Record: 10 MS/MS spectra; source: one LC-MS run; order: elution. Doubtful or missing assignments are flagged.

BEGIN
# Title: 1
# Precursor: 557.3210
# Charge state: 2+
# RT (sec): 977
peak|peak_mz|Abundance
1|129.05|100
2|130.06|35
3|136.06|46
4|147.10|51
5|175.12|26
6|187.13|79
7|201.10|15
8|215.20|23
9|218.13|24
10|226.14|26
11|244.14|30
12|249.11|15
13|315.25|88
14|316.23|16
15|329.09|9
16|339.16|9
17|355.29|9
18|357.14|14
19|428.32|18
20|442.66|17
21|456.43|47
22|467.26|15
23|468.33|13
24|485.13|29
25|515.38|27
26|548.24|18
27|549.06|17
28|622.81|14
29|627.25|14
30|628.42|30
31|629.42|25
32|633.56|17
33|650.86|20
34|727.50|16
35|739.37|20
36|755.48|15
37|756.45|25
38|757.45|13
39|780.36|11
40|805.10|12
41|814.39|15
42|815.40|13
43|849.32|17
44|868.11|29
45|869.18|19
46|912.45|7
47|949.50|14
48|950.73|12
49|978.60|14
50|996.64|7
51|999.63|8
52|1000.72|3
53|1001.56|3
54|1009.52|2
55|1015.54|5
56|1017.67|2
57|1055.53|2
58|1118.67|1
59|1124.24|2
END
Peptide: VSQLEAQLPK picked at isotope +1 - 98%
Cleavages seen: 7 of 9; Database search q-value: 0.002; Species: Mus musculus
Matched peaks: 129.05 y1-H2O; 147.10 y1; 187.13 b2; 226.14 y2-H2O; 244.14 y2; 315.25 b3; 339.16 y3-H2O; 357.14 y3; 428.32 b4; 467.26 y4-H2O; 628.42 b6; 739.37 b7-NH3; 756.45 b7; 757.45 b7 isotope; 949.50 b9-NH3; 996.64 y9-NH3

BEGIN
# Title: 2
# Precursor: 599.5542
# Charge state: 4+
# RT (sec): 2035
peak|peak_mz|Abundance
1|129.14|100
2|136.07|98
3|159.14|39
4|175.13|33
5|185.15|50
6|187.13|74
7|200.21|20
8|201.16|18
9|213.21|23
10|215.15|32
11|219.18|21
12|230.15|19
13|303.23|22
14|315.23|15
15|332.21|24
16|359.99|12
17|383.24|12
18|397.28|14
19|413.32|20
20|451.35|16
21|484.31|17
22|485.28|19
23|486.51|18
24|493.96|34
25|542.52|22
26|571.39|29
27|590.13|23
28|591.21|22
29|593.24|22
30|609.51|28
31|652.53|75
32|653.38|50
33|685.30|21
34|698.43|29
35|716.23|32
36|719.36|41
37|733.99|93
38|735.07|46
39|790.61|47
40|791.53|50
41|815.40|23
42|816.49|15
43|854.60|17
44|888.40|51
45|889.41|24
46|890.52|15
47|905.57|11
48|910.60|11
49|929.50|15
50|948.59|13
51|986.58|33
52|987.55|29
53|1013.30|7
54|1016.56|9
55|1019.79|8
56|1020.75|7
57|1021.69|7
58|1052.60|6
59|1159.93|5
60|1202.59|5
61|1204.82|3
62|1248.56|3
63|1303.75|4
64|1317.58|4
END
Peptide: APSVETMVLYTGEKPSEKDQGK picked at isotope +1 - 98%
Cleavages seen: 12 of 21; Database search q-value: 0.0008; Species: Mus musculus
Matched peaks: 129.14 y1-H2O; 136.07 Imm-Y; 315.23 y3-NH3; 332.21 y3; 484.31 b5; 652.53 y12^2; 698.43 b7-H2O; 716.23 b7; 733.99 y13^2; 790.61 y14^2; 791.53 y7; 815.40 b8; 816.49 b8 isotope; 888.40 y8; 889.41 y8 isotope; 905.57 y16^2; 910.60 b17^2; 1016.56 y9; 1202.59 y11; 1303.75 y12

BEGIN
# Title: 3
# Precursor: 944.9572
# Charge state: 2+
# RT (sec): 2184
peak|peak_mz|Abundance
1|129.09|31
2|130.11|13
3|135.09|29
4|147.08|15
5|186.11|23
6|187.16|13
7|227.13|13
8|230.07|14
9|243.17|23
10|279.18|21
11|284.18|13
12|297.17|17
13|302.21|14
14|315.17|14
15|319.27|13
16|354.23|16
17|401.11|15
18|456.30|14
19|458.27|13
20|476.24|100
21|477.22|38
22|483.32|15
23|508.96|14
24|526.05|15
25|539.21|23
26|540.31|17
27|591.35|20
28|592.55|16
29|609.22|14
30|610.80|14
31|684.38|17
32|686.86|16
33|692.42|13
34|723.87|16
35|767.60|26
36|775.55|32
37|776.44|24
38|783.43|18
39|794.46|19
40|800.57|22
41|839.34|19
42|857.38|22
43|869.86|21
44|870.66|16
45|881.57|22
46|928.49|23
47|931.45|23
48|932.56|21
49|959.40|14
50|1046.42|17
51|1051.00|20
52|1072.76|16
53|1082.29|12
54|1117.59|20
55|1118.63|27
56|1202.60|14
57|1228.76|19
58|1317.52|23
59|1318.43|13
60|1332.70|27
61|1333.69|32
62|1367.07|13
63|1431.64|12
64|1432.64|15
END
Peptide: GQGAGSVSQAN(deam)GVAIDPTMK - 90%
Cleavages seen: 11 of 19; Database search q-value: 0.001
Matched peaks: 129.09 y1-H2O; 147.08 y1; 186.11 b2; 243.17 b3; 297.17 b4-NH3; 354.23 b5-NH3; 458.27 b6; 476.24 y4; 477.22 y4 isotope; 539.21 b7-H2O; 591.35 y5; 775.55 y7; 931.45 y9; 1046.42 y10; 1117.59 y11; 1332.70 y13; 1431.64 y14

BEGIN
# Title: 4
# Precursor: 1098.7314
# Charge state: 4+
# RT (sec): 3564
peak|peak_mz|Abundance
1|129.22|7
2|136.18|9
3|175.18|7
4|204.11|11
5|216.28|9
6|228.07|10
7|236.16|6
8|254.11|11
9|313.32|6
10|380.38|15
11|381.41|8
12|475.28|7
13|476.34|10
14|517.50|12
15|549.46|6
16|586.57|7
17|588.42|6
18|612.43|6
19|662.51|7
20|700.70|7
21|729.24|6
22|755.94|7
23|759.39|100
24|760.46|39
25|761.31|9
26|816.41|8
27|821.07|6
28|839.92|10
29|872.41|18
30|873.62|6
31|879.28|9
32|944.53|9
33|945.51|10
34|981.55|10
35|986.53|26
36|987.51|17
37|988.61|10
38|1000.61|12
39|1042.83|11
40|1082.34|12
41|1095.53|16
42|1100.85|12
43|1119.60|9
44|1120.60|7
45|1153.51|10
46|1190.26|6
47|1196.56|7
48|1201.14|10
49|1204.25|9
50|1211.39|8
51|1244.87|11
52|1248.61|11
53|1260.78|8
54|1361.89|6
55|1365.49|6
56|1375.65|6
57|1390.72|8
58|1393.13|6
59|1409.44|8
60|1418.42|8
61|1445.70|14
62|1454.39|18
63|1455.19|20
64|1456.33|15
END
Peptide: RGEKDETEYEYSGSEEEEEENDSGEPSSILN(deam)LPGESTLR - 55% / RGEKDETEYEYSGSEEEEEENDSGEPSSILNLPGESTLR picked at isotope +1 - 15% / RGEKDETEYEYSGSEEEEEEN(deam)DSGEPSSILNLPGESTLR - 10% / something unlisted - 20%
Species: Mus musculus
Matched peaks, assuming the first: 129.22 a1; 136.18 Imm-Y; 175.18 y1; 236.16 b4^2; 380.38 y7^2; 476.34 y4; 588.42 y5-NH3; 662.51 y6; 759.39 y7; 760.46 y7 isotope; 816.41 b7; 872.41 y8; 879.28 b22^3 or y17^2; 945.51 b8 or b16^2; 1196.56 y11-NH3; 1260.78 b21^2; 1361.89 b23^2; 1445.70 b25-H2O^2; 1454.39 b25^2

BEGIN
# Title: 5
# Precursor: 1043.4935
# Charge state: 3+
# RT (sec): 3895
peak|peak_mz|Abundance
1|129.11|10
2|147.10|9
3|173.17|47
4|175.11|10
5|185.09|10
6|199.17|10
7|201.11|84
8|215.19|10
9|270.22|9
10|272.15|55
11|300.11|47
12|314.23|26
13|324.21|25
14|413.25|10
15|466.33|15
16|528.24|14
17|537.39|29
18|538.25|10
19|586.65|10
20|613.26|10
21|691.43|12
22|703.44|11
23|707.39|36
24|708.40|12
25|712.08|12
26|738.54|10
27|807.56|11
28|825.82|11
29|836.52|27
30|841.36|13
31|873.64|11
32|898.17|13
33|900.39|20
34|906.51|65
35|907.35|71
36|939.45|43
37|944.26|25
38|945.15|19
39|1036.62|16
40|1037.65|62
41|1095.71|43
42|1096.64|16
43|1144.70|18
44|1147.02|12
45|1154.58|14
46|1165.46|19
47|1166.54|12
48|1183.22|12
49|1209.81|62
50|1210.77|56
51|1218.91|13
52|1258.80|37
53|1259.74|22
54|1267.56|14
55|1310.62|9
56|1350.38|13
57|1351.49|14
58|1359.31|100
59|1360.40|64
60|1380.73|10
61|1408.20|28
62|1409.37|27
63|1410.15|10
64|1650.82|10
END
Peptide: SLLPSDPMPSKNISLS(ph)SEEEAEGLAGHPR - 40% / SLLPSDPMPSKNIS(ph)LSSEEEAEGLAGHPR - 30% / SLLPSDPMPSKNISLSS(ph)EEEAEGLAGHPR - 25%
The doubt is over which residue is modified.
Species: Mus musculus
Matched peaks, assuming the first: 173.17 a2; 175.11 y1; 201.11 b2; 272.15 y2; 314.23 b3; 466.33 y4; 537.39 y5; 538.25 y5 isotope; 613.26 b6; 707.39 y7; 708.40 y7 isotope; 825.82 y16-H3PO4^2 or b16-H3PO4^2; 836.52 y8; 841.36 b8; 907.35 y9; 939.45 y26^3 or y18-H3PO4^2; 1036.62 y10; 1037.65 prec-H2O^3; 1095.71 y21-H3PO4^2 or y20^2; 1144.70 y21^2; 1147.02 b21^2; 1165.46 y11; 1166.54 y11 isotope; 1209.81 y23-H3PO4^2 or y22^2; 1258.80 y23^2; 1267.56 b12; 1310.62 y25-H3PO4^2; 1359.31 y26-H3PO4^2 or y25^2; 1380.73 b13; 1408.20 y26^2; 1650.82 y16-H3PO4

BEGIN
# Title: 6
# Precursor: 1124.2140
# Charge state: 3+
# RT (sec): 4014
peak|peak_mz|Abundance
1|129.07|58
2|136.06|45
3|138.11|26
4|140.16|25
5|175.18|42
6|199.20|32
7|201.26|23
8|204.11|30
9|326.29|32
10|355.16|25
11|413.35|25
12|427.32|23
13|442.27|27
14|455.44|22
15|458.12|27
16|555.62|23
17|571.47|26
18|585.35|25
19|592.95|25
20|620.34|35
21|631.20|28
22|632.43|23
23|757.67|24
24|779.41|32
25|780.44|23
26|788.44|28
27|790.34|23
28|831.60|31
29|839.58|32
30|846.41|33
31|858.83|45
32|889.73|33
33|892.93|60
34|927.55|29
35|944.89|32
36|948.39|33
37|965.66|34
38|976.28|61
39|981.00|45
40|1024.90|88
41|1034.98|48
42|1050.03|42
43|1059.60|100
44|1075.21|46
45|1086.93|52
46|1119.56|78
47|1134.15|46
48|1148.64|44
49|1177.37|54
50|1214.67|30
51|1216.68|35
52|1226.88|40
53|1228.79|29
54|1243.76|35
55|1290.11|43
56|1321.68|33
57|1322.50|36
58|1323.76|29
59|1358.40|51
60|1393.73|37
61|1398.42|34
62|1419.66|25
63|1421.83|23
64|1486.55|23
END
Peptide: QETTHGQTINTTRHSQSGQGQSTQTGSRVTR picked at isotope +1 - 65% / something unlisted - 35%
Matched peaks: 175.18 y1; 442.27 b8^2 or b4-H2O; 555.62 b10^2; 839.58 y16^2

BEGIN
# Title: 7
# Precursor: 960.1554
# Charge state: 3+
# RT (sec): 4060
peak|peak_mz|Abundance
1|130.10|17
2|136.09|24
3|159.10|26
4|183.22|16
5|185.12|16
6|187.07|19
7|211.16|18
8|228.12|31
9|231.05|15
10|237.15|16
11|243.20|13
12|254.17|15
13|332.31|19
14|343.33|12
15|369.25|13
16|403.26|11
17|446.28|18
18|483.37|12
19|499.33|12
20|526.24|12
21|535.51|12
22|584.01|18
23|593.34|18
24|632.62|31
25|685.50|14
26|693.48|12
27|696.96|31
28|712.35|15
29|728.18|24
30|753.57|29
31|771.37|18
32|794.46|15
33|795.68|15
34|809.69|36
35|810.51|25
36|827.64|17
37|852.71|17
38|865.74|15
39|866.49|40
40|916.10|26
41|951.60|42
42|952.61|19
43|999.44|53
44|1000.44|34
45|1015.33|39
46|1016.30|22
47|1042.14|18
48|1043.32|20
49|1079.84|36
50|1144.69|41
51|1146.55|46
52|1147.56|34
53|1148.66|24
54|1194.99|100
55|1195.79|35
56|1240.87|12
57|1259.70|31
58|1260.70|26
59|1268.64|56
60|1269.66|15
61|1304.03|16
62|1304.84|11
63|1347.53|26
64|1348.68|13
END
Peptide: LNASLSAHPEKDELILFGGEYFNGQK picked at isotope +1 - 99%
Cleavages seen: 13 of 25; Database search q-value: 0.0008; Species: Mus musculus
Matched peaks: 130.10 y1-NH3; 136.09 Imm-Y; 211.16 b2-NH3; 228.12 b2; 332.31 y3; 369.25 b4-NH3; 446.28 y4; 499.33 b5; 593.34 y5; 632.62 b12^2; 696.96 b13^2; 753.57 b14^2; 794.46 b8; 809.69 b15^2; 865.74 y15^2; 866.49 b16^2; 999.44 y9; 1000.44 y9 isotope; 1146.55 y10; 1147.56 y10 isotope; 1259.70 y11; 1260.70 y11 isotope

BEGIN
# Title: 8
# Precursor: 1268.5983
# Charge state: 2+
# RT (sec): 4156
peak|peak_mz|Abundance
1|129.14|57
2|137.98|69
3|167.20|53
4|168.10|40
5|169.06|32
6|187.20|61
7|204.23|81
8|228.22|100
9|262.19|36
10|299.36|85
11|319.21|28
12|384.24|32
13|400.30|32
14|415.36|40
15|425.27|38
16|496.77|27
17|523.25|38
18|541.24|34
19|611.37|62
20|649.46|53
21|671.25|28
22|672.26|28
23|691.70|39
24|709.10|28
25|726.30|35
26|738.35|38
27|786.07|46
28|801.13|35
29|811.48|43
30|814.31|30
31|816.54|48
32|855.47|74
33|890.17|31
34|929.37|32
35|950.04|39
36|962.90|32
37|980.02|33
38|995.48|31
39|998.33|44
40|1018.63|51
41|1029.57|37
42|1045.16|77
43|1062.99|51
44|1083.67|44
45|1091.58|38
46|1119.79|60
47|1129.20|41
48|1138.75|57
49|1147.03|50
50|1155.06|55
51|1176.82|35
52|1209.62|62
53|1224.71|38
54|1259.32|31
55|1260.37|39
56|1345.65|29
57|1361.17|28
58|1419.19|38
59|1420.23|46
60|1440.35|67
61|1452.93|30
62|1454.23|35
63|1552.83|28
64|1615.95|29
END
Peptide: VQALEEANNDLENKIQ(deam)DWYDK - 65% / VQALEEANN(deam)DLENKIQDWYDK - 15% / VQALEEANNDLEN(deam)KIQDWYDK - 5% / VQALEEAN(deam)NDLENKIQDWYDK - 5%
The doubt is over which residue is modified.
Species: Homo sapiens
Matched peaks, assuming the first: 129.14 y1-H2O; 228.22 b2; 262.19 y2; 299.36 b3; 425.27 y3; 541.24 b5; 611.37 y4; 726.30 y5; 855.47 y6 or b8; 1062.99 y17^2; 1119.79 y18^2; 1155.06 y19^2; 1452.93 y11

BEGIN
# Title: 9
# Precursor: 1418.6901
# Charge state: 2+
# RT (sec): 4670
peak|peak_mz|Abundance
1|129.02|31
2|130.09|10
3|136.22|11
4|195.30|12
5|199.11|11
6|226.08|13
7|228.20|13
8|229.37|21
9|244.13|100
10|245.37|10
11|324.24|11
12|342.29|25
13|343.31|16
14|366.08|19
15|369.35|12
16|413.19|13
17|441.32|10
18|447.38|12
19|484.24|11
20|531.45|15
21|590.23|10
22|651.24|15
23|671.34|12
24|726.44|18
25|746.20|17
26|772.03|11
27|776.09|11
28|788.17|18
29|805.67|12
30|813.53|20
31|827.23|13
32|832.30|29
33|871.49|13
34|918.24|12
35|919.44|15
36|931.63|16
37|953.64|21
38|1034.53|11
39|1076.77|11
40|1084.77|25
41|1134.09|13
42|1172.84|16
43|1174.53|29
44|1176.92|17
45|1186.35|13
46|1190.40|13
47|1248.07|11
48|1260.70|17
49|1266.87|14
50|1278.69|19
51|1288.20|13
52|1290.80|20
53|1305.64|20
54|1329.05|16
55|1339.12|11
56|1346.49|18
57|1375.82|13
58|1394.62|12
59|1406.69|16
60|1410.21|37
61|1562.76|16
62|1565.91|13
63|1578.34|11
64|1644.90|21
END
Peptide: VQNVEDFVPEDGLDRSFLEDTSVPK picked at isotope +1 - 90%
Cleavages seen: 8 of 24; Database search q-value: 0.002; Species: Mus musculus
Matched peaks: 129.02 y1-H2O; 226.08 y2-H2O; 228.20 b2; 244.13 y2; 324.24 b3-H2O; 342.29 b3; 413.19 a4 or y4-NH3; 441.32 b4; 531.45 y5; 832.30 b7; 871.49 y8-NH3; 931.63 b8; 1260.70 y11-H2O; 1278.69 y11

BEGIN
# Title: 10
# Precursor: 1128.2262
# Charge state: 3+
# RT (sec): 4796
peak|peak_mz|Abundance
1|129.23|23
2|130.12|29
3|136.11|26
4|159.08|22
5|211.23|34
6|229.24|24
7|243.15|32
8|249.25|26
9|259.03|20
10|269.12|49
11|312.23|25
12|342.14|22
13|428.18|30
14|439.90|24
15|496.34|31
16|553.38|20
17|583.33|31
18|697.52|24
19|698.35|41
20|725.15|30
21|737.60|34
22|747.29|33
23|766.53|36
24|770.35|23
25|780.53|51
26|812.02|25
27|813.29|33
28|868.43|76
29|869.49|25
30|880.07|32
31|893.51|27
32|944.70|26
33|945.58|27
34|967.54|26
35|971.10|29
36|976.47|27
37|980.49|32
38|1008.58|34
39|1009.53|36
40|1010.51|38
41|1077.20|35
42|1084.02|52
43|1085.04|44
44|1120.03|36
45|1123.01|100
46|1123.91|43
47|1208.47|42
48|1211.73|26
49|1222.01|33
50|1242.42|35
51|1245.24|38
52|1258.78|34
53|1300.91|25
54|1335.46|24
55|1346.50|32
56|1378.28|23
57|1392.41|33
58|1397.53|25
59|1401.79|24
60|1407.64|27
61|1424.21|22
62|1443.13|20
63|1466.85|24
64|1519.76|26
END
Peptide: LWQQHSITEEIGHAQEANQTLVGIDWQHL picked at isotope +1 - 95%
Cleavages seen: 9 of 28; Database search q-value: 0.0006; Species: Mus musculus
Matched peaks: 159.08 Imm-W; 269.12 y2; 428.18 b3; 583.33 y4; 698.35 y5; 780.53 b6 or b13^2; 868.43 y7; 869.49 y7 isotope; 880.07 b15^2; 893.51 b7; 944.70 b16^2; 967.54 y8; 971.10 b17-H2O^2; 976.47 b8-H2O; 1208.47 b21^2; 1245.24 y22^2

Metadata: The sample under study is from Mus musculus. Protease for the digest: trypsin. Fragmentation: HCD; instrument: Orbitrap Fusion Lumos. Fragments were measured at unit resolution, so match them within 0.5 m/z.